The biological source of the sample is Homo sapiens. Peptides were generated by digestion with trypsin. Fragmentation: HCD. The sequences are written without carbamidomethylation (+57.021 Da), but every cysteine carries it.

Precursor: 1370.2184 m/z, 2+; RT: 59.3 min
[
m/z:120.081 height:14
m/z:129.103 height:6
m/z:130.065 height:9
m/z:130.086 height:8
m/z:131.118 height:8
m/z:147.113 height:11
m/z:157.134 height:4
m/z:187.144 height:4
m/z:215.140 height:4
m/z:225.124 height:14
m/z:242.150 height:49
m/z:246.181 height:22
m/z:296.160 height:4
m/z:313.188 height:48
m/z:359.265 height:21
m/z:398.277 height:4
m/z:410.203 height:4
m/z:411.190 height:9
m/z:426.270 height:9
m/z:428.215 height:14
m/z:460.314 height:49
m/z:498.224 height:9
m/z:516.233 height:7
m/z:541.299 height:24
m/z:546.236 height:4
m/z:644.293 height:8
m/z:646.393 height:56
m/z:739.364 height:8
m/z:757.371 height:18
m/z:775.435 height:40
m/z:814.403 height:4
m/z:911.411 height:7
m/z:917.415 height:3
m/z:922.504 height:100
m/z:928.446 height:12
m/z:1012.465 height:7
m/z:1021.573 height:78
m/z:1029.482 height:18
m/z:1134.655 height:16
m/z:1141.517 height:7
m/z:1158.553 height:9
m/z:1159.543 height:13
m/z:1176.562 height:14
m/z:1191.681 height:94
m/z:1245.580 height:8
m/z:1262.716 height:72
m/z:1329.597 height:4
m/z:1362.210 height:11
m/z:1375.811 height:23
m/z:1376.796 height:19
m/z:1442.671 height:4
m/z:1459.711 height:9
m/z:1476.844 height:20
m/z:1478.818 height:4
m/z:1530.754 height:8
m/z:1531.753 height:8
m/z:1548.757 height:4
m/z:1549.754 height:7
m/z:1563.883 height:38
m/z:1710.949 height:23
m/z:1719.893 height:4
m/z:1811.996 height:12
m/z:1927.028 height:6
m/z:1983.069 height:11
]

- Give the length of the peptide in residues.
  A total of 25 residues.

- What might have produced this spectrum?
  1) IQALDSEGNTFSTLAGLVFEWTIVK (confidence 99%)

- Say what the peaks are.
  y1 = 147.113 | y2 = 246.181 | y3 = 359.265 | y4 = 460.314 | y5 = 646.393 | y6 = 775.435 | y7 = 922.504 | y8 = 1021.573 | y9 = 1134.655 | y10 = 1191.681 | y11 = 1262.716 | y12 = 1375.811 | y13 = 1476.844 | y14 = 1563.883 | y15 = 1710.949 | y16 = 1811.996 | y18 = 1983.069 | b2 = 242.150 | b3 = 313.188 | b4 = 426.270 | b5 = 541.299 | b7 = 757.371 | b8 = 814.403 | b9 = 928.446 | b10 = 1029.482 | b11 = 1176.562 | b15 = 1548.757 | y1-H2O = 129.103 | y1-NH3 = 130.086 | b2-NH3 = 225.124 | b3-NH3 = 296.160 | b7-H2O = 739.364 | b9-NH3 = 911.411 | b10-NH3 = 1012.465 | b11-H2O = 1158.553 | b12-H2O = 1245.580 | b14-H2O = 1459.711 | b15-H2O = 1530.754 | a4 = 398.277 | internal-TL-CO = 187.144 | internal-TL = 215.140 | internal-QALD = 428.215 | Imm-F = 120.081 | b15-H2O iso1 = 1531.753

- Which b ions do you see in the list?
  b2, b3, b4, b5, b7, b8, b9, b10, b11 and b15.

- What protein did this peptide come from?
  Nuclear pore membrane glycoprotein 210 (NUP210, Q8TEM1), residues 139 to 163.